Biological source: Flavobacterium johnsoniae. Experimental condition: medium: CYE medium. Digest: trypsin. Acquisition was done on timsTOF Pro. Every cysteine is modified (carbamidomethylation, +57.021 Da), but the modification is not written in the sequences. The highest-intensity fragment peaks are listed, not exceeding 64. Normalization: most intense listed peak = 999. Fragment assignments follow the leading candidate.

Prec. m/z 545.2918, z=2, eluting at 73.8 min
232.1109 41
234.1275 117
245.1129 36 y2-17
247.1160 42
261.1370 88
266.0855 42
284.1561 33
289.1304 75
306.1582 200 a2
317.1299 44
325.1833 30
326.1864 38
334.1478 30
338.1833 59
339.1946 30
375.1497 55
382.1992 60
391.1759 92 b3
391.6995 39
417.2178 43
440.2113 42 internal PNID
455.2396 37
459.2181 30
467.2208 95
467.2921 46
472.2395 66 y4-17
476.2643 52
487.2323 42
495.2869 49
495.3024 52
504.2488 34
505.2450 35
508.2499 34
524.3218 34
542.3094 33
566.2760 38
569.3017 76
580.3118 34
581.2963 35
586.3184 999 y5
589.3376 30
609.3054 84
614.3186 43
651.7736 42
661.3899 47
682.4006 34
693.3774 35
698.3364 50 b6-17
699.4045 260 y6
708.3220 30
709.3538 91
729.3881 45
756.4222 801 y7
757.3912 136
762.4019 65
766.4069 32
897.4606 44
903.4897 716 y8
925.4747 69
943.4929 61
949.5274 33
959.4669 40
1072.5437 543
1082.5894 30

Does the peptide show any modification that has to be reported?
Modifications to report: none.

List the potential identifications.
WFGLPNIDK (99%)

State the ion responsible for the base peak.
m/z 586.3184 represents y5, namely the last 5 residues (PNIDK), charge 1+.

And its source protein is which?
Outermembrane protein (SAMN05444388_10461, A0A1M5M656), residues 196 to 204.